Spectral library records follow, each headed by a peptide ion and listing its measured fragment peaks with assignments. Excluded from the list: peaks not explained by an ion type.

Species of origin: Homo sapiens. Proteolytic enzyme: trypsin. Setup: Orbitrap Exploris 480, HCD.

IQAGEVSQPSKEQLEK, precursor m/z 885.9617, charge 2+
129.066 5 = internal AG
129.102 13 = y1-H2O
130.086 5 = y1-NH3
147.112 15 = y1
187.071 6 = internal GE
200.103 7 = internal QA
214.155 5 = a2
225.122 18 = b2-NH3
242.149 66 = b2
258.108 17 = internal EQ
258.144 9 = y2-H2O
276.154 11 = y2
286.139 6 = internal GEV
313.186 25 = b3
357.176 11 = internal AGEV
370.206 6 = b4
386.163 10 = internal QAGE
389.240 7 = y3
481.239 6 = b5-H2O
499.247 11 = b5
500.266 5 = y4-NH3
517.298 11 = y4
598.319 7 = b6
628.325 5 = y5-H2O
646.340 10 = y5
683.373 17 = internal PSKEQL
729.875 7 = y13 2+
765.390 22 = y14 2+
774.439 5 = y6
795.395 6 = b8-H2O
820.420 5 = y15-H2O 2+
820.909 10 = y15-NH3 2+
829.422 10 = y15 2+
861.464 6 = y7
877.446 6 = precursor-NH3 2+
940.500 8 = y8-H2O
958.517 100 = y8
1069.560 9 = y9-NH3
1086.583 8 = y9
1173.610 56 = y10
1254.627 7 = b12
1272.687 22 = y11
1382.692 5 = b13
1383.695 7 = y12-H2O
1401.718 7 = y12
1458.734 19 = y13
1529.777 40 = y14
Posterior probability: 0.99

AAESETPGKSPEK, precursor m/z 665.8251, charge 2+
115.086 29 = a2
129.102 18 = y1-H2O
130.086 7 = y1-NH3
143.081 48 = b2
147.112 19 = y1
173.092 4 = internal AE-CO
199.071 7 = internal ES-H2O
201.086 8 = internal AE
217.081 14 = internal ES
227.101 6 = internal PE
244.128 4 = a3
258.143 8 = y2-H2O
270.107 5 = internal AES-H2O
272.123 14 = b3
283.176 19 = internal PGK
288.118 5 = internal AES
300.119 4 = internal SET-H2O
318.129 7 = internal SET
341.145 7 = b4-H2O
359.155 7 = b4
370.207 9 = internal PGKS
371.706 6 = y7 2+
373.208 24 = y3
384.225 4 = internal TPGK
422.232 6 = y8 2+
460.241 19 = y4
470.187 4 = b5-H2O
488.199 4 = b5
521.261 4 = y10-H2O 2+
530.268 9 = y10 2+
571.230 4 = b6-H2O
585.781 9 = y11-H2O 2+
594.789 7 = y11 2+
596.303 6 = internal PGKSPE
630.311 7 = y12 2+
645.355 10 = y6
724.397 8 = y7-H2O
742.406 100 = y7
843.454 33 = y8
954.491 4 = y9-H2O
972.499 13 = y9
1041.522 4 = y10-H2O
1059.530 27 = y10
1170.566 4 = y11-H2O
1188.573 10 = y11
Posterior probability: 0.99

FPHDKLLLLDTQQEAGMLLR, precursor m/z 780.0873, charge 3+
110.071 22 = immonium H
120.080 34 = immonium F
175.118 37 = y1
199.180 29 = internal LL-CO
201.123 11 = internal LD-CO
217.134 14 = a2
227.174 22 = internal LL
229.118 8 = internal LD
230.113 17 = internal TQ
245.128 11 = b2
253.093 11 = internal HD
258.108 8 = internal QE
288.203 9 = y2
381.188 8 = internal HDK
382.184 9 = b3
401.285 14 = y3
426.244 9 = b7 2+
450.243 11 = y8-H2O 2+
514.266 17 = y9-H2O 2+
532.321 8 = y4
589.346 61 = y5
596.839 10 = b10 2+
660.382 75 = y6
704.410 8 = internal PHDKLL
738.387 13 = b6
789.424 92 = y7
851.478 19 = b7
900.461 24 = y8-NH3
917.484 100 = y8
964.560 25 = b8
1028.515 33 = y9-NH3
1045.545 32 = y9
1077.646 13 = b9
1146.588 24 = y10
1192.663 9 = b10
1244.596 14 = y11-NH3
1261.620 32 = y11
1374.709 15 = y12
Posterior probability: 0.99

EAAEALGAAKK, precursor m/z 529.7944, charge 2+
129.102 100 = y1-H2O
130.086 28 = y1-NH3
147.112 55 = y1
173.092 77 = a2
183.076 27 = b2-H2O
201.086 100 = b2
242.149 7 = internal ALG
254.113 22 = b3-H2O
272.123 43 = b3
275.207 26 = y2
313.187 9 = internal ALGA
346.246 18 = y3
383.156 30 = b4-H2O
385.233 13 = y8-H2O 2+
417.283 10 = y4
429.756 11 = y9 2+
454.191 17 = b5-H2O
474.302 76 = y5
520.789 19 = precursor-H2O 2+
587.385 59 = y6
658.423 92 = y7
769.456 15 = y8-H2O
787.466 48 = y8
Posterior probability: 0.99

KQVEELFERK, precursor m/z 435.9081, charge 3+
120.080 89 = b2-H2O 2+
129.101 100 = y1-H2O
130.086 41 = y1-NH3
147.112 68 = y1
240.132 16 = b2-NH3
290.164 21 = y4 2+
303.212 18 = y2
356.227 10 = b3
414.239 13 = y3-H2O
432.254 43 = y3
485.270 16 = b4
579.322 100 = y4
580.803 15 = y9-NH3 2+
597.286 14 = b5-NH3
614.310 26 = b5
692.408 29 = y5
821.445 14 = y6
950.490 15 = y7
Posterior probability: 0.99